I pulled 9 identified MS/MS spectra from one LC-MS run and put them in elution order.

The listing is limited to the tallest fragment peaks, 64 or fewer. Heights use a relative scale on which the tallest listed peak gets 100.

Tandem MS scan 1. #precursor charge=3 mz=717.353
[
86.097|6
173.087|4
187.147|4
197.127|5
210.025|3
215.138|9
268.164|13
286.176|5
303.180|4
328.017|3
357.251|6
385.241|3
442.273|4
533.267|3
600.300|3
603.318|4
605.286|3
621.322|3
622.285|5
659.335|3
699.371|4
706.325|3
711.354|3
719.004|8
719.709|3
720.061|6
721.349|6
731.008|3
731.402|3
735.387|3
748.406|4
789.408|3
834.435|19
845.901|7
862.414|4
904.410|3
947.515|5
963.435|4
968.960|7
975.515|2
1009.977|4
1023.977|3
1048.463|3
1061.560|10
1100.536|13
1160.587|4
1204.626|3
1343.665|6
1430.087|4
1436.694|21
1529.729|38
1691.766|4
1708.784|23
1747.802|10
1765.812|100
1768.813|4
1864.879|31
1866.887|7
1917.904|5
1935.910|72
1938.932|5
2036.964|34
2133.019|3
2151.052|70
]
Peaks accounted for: 1935.910 [y19]; 1529.729 [y15]; 2036.964 [y20]; 1100.536 [y11]; 268.164 [internal PVA]; 215.138 [b2]; 1343.665 [y13]; 86.097 [Imm-L/I]; 197.127 [b2-H2O]; 1917.904 [y19-H2O]; 603.318 [b6-H2O]; 303.180 [y3]; 1009.977 [y20-H2O^2]; 621.322 [b6]; 533.267 [y5]; 711.354 [p-H2O^3]; 904.410 [y9]
Peptide matches:
- ITSVGYGESRPVADNATEAGR [0.90]
Chemical formula: C89H144N28O34
Theoretical neutral mass: 2149.0400 Da

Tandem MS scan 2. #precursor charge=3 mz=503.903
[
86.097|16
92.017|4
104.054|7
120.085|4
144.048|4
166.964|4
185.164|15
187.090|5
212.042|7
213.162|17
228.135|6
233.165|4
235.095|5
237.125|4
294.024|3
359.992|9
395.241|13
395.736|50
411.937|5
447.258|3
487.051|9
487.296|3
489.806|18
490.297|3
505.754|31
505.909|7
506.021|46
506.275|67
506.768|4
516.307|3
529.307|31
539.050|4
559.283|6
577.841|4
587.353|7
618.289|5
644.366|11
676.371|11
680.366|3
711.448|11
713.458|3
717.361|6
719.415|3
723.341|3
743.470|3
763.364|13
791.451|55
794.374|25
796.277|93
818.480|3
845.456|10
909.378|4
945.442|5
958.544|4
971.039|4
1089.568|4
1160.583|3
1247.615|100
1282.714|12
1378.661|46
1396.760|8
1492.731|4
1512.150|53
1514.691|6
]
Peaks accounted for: 1247.615 [y10]; 1378.661 [y11]; 86.097 [Imm-L/I]; 644.366 [y5]; 104.054 [Imm-M]; 235.095 [a2]; 1089.568 [y8]; 1160.583 [y9]
Peptide matches:
- MMSAC[Carbamidomethyl]REVLEQR [0.90]
Chemical formula: C59H104N20O20S3
Theoretical neutral mass: 1508.6898 Da
Looks chimeric with: LNAGPVIKVNSNQR (3+), giving 228.135 [b2]; 717.361 [y6]; 845.456 [y7]; 958.544 [y8]; 1282.714 [y12]; 1396.760 [y13]

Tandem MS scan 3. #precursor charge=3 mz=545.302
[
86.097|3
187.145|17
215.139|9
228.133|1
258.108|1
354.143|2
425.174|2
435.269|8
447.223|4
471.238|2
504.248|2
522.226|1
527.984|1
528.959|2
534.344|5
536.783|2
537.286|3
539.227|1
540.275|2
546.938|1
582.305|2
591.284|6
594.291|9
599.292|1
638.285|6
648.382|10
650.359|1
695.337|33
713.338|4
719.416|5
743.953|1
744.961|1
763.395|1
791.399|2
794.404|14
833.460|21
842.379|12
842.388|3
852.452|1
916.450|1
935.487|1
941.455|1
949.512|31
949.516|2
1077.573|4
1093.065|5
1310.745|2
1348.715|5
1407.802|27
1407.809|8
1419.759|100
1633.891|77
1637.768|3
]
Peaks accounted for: 1419.759 [y13]; 1633.891 [p]; 949.512 [y8]; 187.145 [a2]; 215.139 [b2]; 1348.715 [y12]; 1077.573 [y9]; 86.097 [Imm-L/I]; 852.452 [y7]
Peptide matches:
- TIAATVQPGKESLYR [0.90]
Chemical formula: C72H120N20O23
Theoretical neutral mass: 1632.8835 Da

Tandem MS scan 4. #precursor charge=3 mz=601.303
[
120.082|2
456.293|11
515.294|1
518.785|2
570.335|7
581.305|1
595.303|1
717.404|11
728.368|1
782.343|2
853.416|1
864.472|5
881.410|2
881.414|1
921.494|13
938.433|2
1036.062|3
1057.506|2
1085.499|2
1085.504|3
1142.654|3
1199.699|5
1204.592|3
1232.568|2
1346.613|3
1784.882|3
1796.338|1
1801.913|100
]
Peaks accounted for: 921.494 [y8]; 456.293 [y4]; 717.404 [y6]; 570.335 [y5]; 864.472 [y7]; 1346.613 [b12]; 1057.506 [a10]; 938.433 [b9]; 782.343 [b7]; 1232.568 [b11]; 1085.499 [b10]; 120.082 [Imm-F]; 881.410 [b8]; 853.416 [a8]; 595.303 [p-H2O^3]
Peptide matches:
- DGSHKEQVGFFNPIAR [0.90]
Chemical formula: C80H120N24O24
Theoretical neutral mass: 1800.8907 Da

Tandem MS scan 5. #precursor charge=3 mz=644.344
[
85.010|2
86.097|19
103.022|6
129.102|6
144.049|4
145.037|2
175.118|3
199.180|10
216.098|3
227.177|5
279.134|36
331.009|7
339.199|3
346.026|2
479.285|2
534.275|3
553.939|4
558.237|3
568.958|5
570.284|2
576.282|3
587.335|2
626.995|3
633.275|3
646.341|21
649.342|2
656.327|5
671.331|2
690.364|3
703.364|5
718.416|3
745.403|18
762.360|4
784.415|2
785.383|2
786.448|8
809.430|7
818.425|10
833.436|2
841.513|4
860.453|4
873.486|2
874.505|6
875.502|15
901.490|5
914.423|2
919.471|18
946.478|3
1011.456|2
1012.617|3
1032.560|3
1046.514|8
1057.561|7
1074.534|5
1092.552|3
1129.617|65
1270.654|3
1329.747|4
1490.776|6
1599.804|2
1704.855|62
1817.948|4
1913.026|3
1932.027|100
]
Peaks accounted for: 1129.617 [y10]; 1704.855 [y15]; 86.097 [Imm-L/I]; 919.471 [y8]; 199.180 [a2]; 818.425 [y7]; 568.958 [y15^3]; 227.177 [b2]; 1329.747 [y12]; 1817.948 [y16]; 175.118 [y1]; 1032.560 [y9]; 690.364 [y5]; 1599.804 [y14-H2O]; 671.331 [b6-H2O]; 785.383 [b7-NH3]; 784.415 [b7-H2O]
Peptide matches:
- LLSQC[Carbamidomethyl]SLPLTGANC[Carbamidomethyl]IKR [0.99]
Chemical formula: C81H143N25O25S2
Theoretical neutral mass: 1930.0128 Da

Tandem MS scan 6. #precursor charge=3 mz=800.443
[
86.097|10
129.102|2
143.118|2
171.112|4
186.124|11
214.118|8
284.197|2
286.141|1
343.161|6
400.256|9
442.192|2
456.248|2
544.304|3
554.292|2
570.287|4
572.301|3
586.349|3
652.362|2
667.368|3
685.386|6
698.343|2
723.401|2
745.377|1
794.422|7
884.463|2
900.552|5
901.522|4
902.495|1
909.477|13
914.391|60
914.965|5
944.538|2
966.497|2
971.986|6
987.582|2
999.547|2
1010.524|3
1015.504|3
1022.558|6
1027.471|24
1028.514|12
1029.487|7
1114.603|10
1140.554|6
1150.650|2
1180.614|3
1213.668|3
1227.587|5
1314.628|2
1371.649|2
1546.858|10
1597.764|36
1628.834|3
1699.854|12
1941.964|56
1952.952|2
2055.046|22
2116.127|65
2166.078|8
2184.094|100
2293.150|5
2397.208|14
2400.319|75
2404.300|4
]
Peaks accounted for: 2116.127 [y20]; 909.477 [y9]; 1546.858 [y15]; 86.097 [Imm-L/I]; 400.256 [y4-H2O]; 1022.558 [y10]; 171.112 [b2]; 129.102 [y1-H2O]; 284.197 [b3]; 723.401 [y7]; 1150.650 [y11]; 143.118 [a2]; 652.362 [y6]
Peptide matches:
- GLLPSEQKPLADKIDAAYAASLK [0.90]
Chemical formula: C108H179N27O34
Theoretical neutral mass: 2398.3108 Da

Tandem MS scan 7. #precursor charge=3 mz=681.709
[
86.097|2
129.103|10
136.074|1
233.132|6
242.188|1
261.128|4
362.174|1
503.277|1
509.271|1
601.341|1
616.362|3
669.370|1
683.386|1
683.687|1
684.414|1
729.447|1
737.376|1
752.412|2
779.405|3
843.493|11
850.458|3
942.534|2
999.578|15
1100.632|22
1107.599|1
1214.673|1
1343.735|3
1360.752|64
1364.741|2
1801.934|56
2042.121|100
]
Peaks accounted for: 1801.934 [y17]; 129.103 [y1-H2O]; 850.458 [y8]; 86.097 [Imm-L/I]; 752.412 [y14^2]; 242.188 [b2]; 509.271 [y5]; 136.074 [Imm-Y]; 1107.599 [y10]; 737.376 [y7]
Peptide matches:
- LKPSNPADLEKLLDAAGYK [0.90]
Chemical formula: C92H151N23O29
Theoretical neutral mass: 2042.1048 Da
Looks chimeric with: M[Oxidation]LTGVNILADAVK (2+), giving 261.128 [b2]; 362.174 [b3]; 616.362 [y6]; 729.447 [y7]; 843.493 [y8]; 999.578 [y10]; 1100.632 [y11]

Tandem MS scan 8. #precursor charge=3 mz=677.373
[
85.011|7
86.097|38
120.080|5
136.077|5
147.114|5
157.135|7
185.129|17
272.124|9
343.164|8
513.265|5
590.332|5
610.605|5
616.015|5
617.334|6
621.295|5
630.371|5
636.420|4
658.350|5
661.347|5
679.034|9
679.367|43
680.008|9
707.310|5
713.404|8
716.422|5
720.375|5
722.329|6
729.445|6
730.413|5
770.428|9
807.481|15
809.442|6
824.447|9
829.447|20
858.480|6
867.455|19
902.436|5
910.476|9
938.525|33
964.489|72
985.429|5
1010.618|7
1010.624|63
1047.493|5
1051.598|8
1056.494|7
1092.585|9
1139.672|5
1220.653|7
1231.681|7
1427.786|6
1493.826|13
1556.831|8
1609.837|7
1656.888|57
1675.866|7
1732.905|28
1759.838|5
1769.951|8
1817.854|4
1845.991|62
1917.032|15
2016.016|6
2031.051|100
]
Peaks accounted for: 964.489 [y8]; 1845.991 [y16]; 679.367 [b7-H2O]; 86.097 [Imm-L/I]; 938.525 [b9]; 1732.905 [y15]; 829.447 [y14-H2O^2]; 867.455 [y7]; 185.129 [b2]; 1917.032 [y17]; 1092.585 [y9]; 343.164 [internal DNL]; 157.135 [a2]; 1220.653 [y10]; 1675.866 [y14]; 658.350 [y11-H2O^2]; 120.080 [Imm-F]; 720.375 [y6]; 621.295 [y5]
Peptide matches:
- IAIGDNLLQKPFVSDLMR [0.99]
Chemical formula: C91H152N24O26S
Theoretical neutral mass: 2029.1030 Da

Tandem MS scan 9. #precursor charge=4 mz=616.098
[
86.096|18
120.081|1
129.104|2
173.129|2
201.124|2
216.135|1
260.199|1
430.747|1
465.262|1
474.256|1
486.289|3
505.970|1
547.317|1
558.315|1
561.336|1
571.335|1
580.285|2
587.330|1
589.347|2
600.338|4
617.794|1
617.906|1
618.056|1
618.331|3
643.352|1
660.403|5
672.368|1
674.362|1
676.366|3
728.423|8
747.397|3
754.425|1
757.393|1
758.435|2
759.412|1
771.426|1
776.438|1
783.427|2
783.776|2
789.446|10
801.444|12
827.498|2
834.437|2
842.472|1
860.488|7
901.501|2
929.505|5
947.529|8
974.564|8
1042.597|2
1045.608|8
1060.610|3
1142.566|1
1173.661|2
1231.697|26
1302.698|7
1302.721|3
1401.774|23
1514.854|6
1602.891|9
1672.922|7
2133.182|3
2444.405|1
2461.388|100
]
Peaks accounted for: 1401.774 [y12]; 86.096 [Imm-L/I]; 801.444 [y14^2]; 789.446 [b7]; 728.423 [y6]; 1045.608 [y9]; 947.529 [b9]; 974.564 [y8]; 1672.922 [y15]; 860.488 [b8]; 1302.698 [y11]; 1514.854 [y13]; 660.403 [b6]; 929.505 [b9-H2O]; 600.338 [y5]; 1060.610 [b10]; 2133.182 [y19]; 486.289 [y4]; 827.498 [y7]; 1173.661 [y10]; 901.501 [y16^2]; 173.129 [a2]; 201.124 [b2]; 1042.597 [b10-H2O]; 783.427 [y21^3]; 771.426 [b7-H2O]; 430.747 [b8^2]; 260.199 [y2]; 643.352 [y11-NH3^2]; 842.472 [b8-H2O]; 474.256 [b9^2]; 587.330 [y10^2]; 465.262 [b9-H2O^2]; 571.335 [b11-H2O^2]; 754.425 [y20^3]; 216.135 [internal SK]; 120.081 [Imm-F]; 558.315 [y15^3]
Peptide matches:
- ISKFLAEASLVEQAFVKNPEIK [0.99]
Chemical formula: C114H185N27O33
Theoretical neutral mass: 2460.3628 Da

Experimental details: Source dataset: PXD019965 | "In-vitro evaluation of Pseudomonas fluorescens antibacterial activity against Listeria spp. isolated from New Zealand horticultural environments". This one is from Pseudomonas fluorescens. Pseudomonas fluorescens isolates from an apple packhouse that inhibit Listeria on solid media were profiled by whole-cell lysate proteomics to compare secretion system proteins, especially the type VI secretion system, among strains. Four strains were analysed. The sample: material: cells; medium: BHI broth; time: 24 h growth; extract: whole-cell lysate, tryptic digest. Protease: trypsin. Mass spectrometer used: TripleTOF 6600.